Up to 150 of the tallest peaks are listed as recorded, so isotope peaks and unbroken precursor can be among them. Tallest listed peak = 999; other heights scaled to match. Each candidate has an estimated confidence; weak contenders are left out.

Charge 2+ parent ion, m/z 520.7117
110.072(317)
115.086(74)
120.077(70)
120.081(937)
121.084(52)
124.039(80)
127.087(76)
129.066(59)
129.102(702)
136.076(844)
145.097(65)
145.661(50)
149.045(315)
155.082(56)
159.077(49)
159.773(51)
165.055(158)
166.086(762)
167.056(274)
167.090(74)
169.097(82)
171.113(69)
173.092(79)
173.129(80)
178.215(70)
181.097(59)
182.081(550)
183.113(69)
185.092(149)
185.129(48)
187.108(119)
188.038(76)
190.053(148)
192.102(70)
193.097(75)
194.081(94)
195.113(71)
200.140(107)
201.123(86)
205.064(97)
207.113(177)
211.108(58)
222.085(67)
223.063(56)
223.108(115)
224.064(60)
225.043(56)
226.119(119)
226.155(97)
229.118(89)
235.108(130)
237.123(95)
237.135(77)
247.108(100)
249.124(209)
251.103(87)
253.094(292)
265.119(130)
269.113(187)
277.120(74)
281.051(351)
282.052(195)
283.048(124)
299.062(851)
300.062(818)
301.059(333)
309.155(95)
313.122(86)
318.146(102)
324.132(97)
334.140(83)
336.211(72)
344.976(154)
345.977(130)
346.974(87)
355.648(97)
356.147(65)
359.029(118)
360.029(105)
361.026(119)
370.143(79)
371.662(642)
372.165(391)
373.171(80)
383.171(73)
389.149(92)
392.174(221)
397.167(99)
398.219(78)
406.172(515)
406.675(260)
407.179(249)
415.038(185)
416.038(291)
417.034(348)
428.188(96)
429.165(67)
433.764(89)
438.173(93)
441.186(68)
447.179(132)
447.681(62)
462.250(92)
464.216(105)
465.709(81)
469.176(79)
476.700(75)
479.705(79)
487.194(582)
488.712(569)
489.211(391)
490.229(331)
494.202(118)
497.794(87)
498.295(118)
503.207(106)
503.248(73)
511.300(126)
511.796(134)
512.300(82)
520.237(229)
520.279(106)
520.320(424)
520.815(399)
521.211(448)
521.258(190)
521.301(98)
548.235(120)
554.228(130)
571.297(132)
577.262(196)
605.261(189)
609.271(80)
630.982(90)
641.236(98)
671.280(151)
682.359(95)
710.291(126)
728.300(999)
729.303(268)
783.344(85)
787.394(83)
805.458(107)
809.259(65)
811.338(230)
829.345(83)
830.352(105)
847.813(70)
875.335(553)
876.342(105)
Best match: YAHDPSGM[Oxidation]F
Assignment confidence: almost certain, 99%
Modifications: oxidation on M8
Chemical formula: C46H61N11O15S
Mass error: +1.8 ppm
Share of listed intensity explained: 32%
Bonds covered: 5 of 8
Protein match: Tensin-1 (TNS1, Q9HBL0)
Precursor neutral mass: 1039.409 Da
What each peak is:
| m/z | ion |
|---|---|
| 110.072 | imm. H |
| 120.081 | imm. F |
| 121.084 | imm. F iso1 |
| 136.076 | imm. Y |
| 166.086 | y1 |
| 167.090 | y1 iso1 |
| 207.113 | a2 |
| 235.108 | b2 |
| 249.124 | y2-CH4SO |
| 313.122 | y2 |
| 324.132 | internal AHD |
| 355.648 | b7-H2O 2+ |
| 356.147 | b7-H2O 2+ iso1 |
| 370.143 | y3 |
| 389.149 | internal PSGM[Oxidation] |
| 429.165 | b8-H2O 2+ |
| 438.173 | b8 2+ |
| 487.194 | b4 |
| 488.712 | precursor-CH4SO 2+ |
| 489.211 | precursor-CH4SO 2+ iso1 |
| 490.229 | y5-CH4SO |
| 554.228 | y5 |
| 671.280 | b6 |
| 710.291 | b7-H2O |
| 728.300 | b7 |
| 729.303 | b7 iso1 |
| 811.338 | b8-CH4SO |
| 875.335 | b8 |
| 876.342 | b8 iso1 |

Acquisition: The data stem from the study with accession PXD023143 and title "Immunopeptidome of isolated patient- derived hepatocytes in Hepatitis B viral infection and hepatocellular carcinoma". Sampled organism(s): Homo sapiens. Conditions of this sample: extract: HLA-I bound peptides (immunoprecipitation). Enzyme: none (no digestion step). Data were collected with HCD fragmentation on Orbitrap Fusion Lumos.